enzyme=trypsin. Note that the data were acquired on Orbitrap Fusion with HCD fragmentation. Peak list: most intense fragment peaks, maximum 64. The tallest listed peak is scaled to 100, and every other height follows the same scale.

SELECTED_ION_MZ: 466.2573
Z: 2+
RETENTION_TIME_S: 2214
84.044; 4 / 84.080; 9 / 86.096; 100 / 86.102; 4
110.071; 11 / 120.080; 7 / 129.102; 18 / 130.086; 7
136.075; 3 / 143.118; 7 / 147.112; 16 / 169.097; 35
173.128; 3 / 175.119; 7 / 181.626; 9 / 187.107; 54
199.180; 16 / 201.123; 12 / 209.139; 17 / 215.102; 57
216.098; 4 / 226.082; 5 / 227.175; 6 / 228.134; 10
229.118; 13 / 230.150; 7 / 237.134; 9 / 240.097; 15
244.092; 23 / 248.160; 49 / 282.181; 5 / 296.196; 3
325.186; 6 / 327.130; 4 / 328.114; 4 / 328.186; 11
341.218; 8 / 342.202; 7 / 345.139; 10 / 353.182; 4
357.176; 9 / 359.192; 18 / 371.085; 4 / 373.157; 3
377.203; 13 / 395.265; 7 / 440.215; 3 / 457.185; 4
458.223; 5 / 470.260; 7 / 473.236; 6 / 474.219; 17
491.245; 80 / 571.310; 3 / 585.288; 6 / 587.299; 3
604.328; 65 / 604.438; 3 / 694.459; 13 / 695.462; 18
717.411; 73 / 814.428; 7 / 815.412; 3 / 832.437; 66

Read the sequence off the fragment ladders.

The precursor has m/z 466.2573 and charge 2+, which gives a neutral mass of 930.500 Da.

y series, read from the C-terminus, starting from water plus a proton (19.018):
y1 147.112: +128.094 = K
y2 248.160: +101.048 = T
y3 377.203: +129.043 = E
y4 491.245: +114.042 = N
y5 604.328: +113.083 = L/I
y6 717.411: +113.083 = L/I
y7 832.437: +115.026 = D
Going from the last y ion to the whole peptide (MH+): 99.07 = V

b series (read from the N-terminus; start 1.007, a proton):
b2 215.102: +214.095 = a gap that fits D + V (order open)
b3 328.186: +113.084 = L/I

For the matched peptide, VDLINETK, the calculated mass is 930.502 Da. These steps cannot tell L from I.

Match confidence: secure
Ion assignments: y1 = 147.112 | y2 = 248.160 | y3 = 377.203 | y4 = 491.245 | y5 = 604.328 | y6 = 717.411 | y7 = 832.437 | b2 = 215.102 | b3 = 328.186 | y1-H2O = 129.102 | y1-NH3 = 130.086 | y2-H2O = 230.150 | y3-H2O = 359.192 | y4-H2O = 473.236 | y4-NH3 = 474.219 | y5-NH3 = 587.299 | y7-H2O = 814.428 | y7-NH3 = 815.412 | a2 = 187.107 | internal-LI-CO = 199.180 | internal-DL-CO = 201.123 | internal-NE-CO = 216.098 | internal-NE-H2O = 226.082 | internal-LI = 227.175 | internal-IN = 228.134 | internal-DL = 229.118 | internal-NE = 244.092 | internal-NET-H2O = 327.130 | internal-LIN = 341.218 | internal-DLI = 342.202 | internal-NET = 345.139 | internal-INE = 357.176 | internal-INET = 458.223 | internal-LINE = 470.260 | immonium E-H2O = 84.044 | immonium K-NH3 = 84.080 | immonium L/I = 86.096